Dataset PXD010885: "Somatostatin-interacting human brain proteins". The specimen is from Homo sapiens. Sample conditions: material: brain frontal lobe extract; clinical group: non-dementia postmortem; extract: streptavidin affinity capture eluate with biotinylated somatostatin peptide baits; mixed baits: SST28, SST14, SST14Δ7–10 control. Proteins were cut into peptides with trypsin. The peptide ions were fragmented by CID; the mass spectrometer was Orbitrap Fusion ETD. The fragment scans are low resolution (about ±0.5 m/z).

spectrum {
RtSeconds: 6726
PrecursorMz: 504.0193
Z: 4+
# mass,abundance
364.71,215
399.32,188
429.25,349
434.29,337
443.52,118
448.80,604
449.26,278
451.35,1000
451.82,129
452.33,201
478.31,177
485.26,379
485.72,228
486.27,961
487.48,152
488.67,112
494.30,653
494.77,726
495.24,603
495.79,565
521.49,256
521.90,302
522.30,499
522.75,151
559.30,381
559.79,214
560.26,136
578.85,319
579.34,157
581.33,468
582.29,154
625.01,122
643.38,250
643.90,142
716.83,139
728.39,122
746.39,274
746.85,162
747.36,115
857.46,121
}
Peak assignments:
y(1) 451.35
y(5)^2 448.80
y(7)^2 578.85
y(8)^2 643.38
y(9)^2 716.83
b(1) 434.29
b(2) 581.33
b(3) 728.39
b(4) 857.46
b(5)^2 485.72
b(6)^2 559.30
b(9)^2 746.39
y(2) or y(6)^2 522.30
b(2)+i 582.29
Best match: [iTRAQ8plex]-EFFEIM[Oxidation]PNYAK[iTRAQ8plex] (confidence 99%)
Elemental formula: C80[13C]14H141N19[15N]2O25S | Monoisotopic mass: 2012.0539 Da | Precursor mass error: -2.9 ppm | Organism: Homo sapiens | Order taken from the database: P7-Y9